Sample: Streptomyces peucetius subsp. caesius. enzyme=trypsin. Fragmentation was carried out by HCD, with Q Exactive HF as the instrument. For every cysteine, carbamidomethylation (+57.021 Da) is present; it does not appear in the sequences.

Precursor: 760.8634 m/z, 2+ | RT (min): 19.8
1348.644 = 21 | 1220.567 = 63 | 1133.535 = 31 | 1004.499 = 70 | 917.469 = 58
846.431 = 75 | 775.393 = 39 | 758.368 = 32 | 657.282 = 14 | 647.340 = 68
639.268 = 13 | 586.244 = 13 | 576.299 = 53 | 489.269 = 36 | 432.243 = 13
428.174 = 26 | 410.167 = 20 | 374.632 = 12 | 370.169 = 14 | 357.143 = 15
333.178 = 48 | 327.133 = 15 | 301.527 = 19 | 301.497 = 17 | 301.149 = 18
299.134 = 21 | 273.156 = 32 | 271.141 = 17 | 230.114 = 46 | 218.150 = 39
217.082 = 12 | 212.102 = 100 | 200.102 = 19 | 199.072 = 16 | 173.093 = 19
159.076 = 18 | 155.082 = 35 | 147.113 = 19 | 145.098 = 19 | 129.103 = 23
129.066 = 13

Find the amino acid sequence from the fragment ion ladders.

The neutral mass of the precursor (m/z 760.8634, 2+) is 1519.712 Da.

From a start of water plus a proton (19.018), the y ions read from the C-terminal end:
y1 147.113: +128.095 = K
y2 218.150: +71.037 = A
y3 333.178: +115.028 = D
y4 432.243: +99.065 = V
y5 489.269: +57.026 = G
y6 576.299: +87.030 = S
y7 647.340: +71.041 = A
y8 775.393: +128.053 = Q
y9 846.431: +71.038 = A
y10 917.469: +71.038 = A
y11 1004.499: +87.030 = S
y12 1133.535: +129.036 = E
y13 1220.567: +87.032 = S
y 1348.644: +128.077 = perhaps K, or Q, or A + G (order unknown)
Gap between the last y ion and the whole peptide (MH+): 172.08 = perhaps A + T (order unknown)

We read the b series from the N-terminus, starting from a proton (1.007):
b2 173.093: +172.086 = perhaps A + T (order unknown)
b3 230.114: +57.021 = G
b4 301.149: +71.035 = A

Combined: [gap 172.086]GASESAAQASGVDAK. These steps give only the mass of each gap.

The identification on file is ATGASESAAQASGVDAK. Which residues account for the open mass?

AT accounts for the 172.086 gap (calc. 172.085).
The peptide's calculated mass is 1519.711 Da.

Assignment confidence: almost certain
Assignments: 147.113 = y1; 218.150 = y2; 333.178 = y3; 432.243 = y4; 489.269 = y5; 576.299 = y6; 647.340 = y7; 775.393 = y8; 846.431 = y9; 917.469 = y10; 1004.499 = y11; 1133.535 = y12; 1220.567 = y13; 1348.644 = y15; 173.093 = b2; 230.114 = b3; 301.149 = b4; 129.103 = y1-H2O; 758.368 = y8-NH3; 155.082 = b2-H2O; 212.102 = b3-H2O; 370.169 = b5-H2O; 586.244 = b7-H2O; 657.282 = b8-H2O; 145.098 = a2; 273.156 = a4; 129.066 = int GA; 159.076 = int TG; 199.072 = int SE-H2O; 200.102 = int AQ; 217.082 = int SE; 271.141 = int AAQ